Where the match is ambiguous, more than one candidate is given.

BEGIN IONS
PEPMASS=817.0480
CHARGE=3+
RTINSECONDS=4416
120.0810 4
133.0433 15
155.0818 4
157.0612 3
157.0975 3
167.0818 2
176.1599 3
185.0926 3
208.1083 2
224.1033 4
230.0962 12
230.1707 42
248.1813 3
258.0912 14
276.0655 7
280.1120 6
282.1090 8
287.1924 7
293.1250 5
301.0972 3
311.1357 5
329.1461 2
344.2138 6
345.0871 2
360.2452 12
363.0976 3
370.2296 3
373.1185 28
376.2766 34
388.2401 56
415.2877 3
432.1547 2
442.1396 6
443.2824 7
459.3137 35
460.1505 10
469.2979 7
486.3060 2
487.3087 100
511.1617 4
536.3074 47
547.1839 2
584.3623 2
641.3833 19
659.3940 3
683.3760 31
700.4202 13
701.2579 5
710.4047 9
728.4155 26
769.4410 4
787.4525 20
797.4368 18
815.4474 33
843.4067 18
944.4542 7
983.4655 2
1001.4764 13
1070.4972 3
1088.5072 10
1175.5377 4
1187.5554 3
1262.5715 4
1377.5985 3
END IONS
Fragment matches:
120.0810: imm F
133.0433: imm C(cam)
155.0818: internal PG
157.0975: internal SP-CO
167.0818: internal SP-H2O
185.0926: internal SP
230.0962: internal PC[Carbamidomethyl]-CO
230.1707: tag ion
258.0912: internal PC[Carbamidomethyl]
276.0655: internal C[Carbamidomethyl]D
287.1924: b1
329.1461: internal PGSS
345.0871: internal C[Carbamidomethyl]DS-H2O
360.2452: a2
363.0976: internal C[Carbamidomethyl]DS
370.2296: b2-H2O
373.1185: internal PC[Carbamidomethyl]D
376.2766: y1
388.2401: b2
432.1547: internal SSPC[Carbamidomethyl]
459.3137: a3
460.1505: internal SPC[Carbamidomethyl]D
469.2979: b3-H2O
487.3087: b3
536.3074: y2
547.1839: internal PC[Carbamidomethyl]DSS
584.3623: b4
641.3833: b5
683.3760: y3
700.4202: a6
710.4047: b6-H2O
728.4155: b6
787.4525: a7
797.4368: b7-H2O
815.4474: b7
843.4067: y4
944.4542: y5
983.4655: y6-H2O
1001.4764: y6
1070.4972: y7-H2O
1088.5072: y7
1175.5377: y8
1187.5554: b10
1262.5715: y9
1377.5985: y10
Peptide matches:
1) [TMT6plex]-GTVPGSSPC[Carbamidomethyl]DSSSGTC[Carbamidomethyl]FC[Carbamidomethyl]K[TMT6plex]: confident, 99%
PTMs: a TMT 6/10/11-plex tag on the N-terminus, carbamidomethylation on C9, carbamidomethylation on C16, carbamidomethylation on C18 and a TMT 6/10/11-plex tag on K19
Calculated mass: 2448.1125 Da
Precursor error: +3.9 ppm
Explained intensity: 90%
Bonds covered: 17 of 18
Observed mass: 2448.122 Da
Order not shown by the fragments: P8-C9

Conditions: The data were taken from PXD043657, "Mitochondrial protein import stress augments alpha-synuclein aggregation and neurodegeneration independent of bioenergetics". Source species: Mus musculus. Digested with trypsin. Note that the instrument was Orbitrap Fusion Lumos.